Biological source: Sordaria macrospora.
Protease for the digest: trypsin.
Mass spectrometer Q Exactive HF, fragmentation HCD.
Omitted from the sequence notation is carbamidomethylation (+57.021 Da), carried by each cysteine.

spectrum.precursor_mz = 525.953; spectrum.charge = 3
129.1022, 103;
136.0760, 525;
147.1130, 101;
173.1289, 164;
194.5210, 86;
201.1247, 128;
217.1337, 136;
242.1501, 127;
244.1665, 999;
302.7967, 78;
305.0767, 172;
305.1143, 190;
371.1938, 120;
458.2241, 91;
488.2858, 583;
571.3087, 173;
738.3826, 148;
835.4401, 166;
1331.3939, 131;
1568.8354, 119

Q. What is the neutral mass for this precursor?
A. The value is 1574.837 Da, the product of (m/z − 1.00728) and 3.

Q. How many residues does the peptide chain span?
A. A total of 14 residues.

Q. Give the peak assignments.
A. y2 (244.1665), y4 (488.2858), immonium Y (136.0760), b5 (571.3087), y7 (835.4401), a2 (173.1289), y6 (738.3826), b2 (201.1247), internal-IQ (242.1501), internal-IQE (371.1938), y1-H2O (129.1022), y1 (147.1130), internal-SIQE (458.2241)

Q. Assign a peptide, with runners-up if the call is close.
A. LSIQELGPSYPFPK (99%)

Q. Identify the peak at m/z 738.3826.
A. That peak, m/z 738.3826, is y6: the last 6 residues (SYPFPK), charge 1+.

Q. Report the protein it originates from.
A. adenosine kinase (SMACR_08849, A0A8S8ZX77), residues 437 to 450.